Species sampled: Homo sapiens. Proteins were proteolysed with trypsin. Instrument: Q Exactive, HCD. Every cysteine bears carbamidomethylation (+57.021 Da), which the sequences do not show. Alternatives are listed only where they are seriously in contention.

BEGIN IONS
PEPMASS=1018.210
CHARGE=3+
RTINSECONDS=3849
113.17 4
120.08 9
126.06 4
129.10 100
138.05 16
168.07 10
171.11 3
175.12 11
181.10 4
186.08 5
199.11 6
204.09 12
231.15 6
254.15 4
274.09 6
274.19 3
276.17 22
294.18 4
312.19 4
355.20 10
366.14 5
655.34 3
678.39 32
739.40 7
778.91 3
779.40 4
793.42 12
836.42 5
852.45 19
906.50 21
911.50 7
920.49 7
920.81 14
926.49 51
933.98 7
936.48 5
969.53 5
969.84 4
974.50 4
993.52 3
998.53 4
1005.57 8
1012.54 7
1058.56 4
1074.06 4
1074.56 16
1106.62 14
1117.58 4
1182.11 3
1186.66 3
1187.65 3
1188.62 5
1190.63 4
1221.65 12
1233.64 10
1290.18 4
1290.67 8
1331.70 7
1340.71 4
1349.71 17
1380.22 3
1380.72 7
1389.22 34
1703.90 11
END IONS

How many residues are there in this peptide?
A total of 26 residues.

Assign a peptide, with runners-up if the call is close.
- FKPTLSQQQKYPEKQDTVIDGSFIVR, confident

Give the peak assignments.
ion	m/z
y24+++	926.49
y24++	1389.22
y6	678.39
b2	276.17
y8	906.50
b14++	852.45
b11	1349.71
y10	1106.62
y7	793.42
y11	1221.65
b14	1703.90
y1	175.12
y21++	1233.64
int(PEK)	355.20
imm F	120.08
y9	1005.57
y22++ isotope	1290.67
y24-NH3++	1380.72
y16++	933.98
y13++	739.40
b11-H2O	1331.70
int(PT)	199.11
int(PT-H2O)	181.10
b5++	294.18
y22++	1290.18
y19-NH3++	1117.58
b13-H2O++	779.40
int(PTL)	312.19
b18++	1074.06
b9	1058.56
int(PTLSQQ)	655.34
y24-H2O++	1380.22
int(PT-CO)	171.11
y2	274.19
b10	1186.66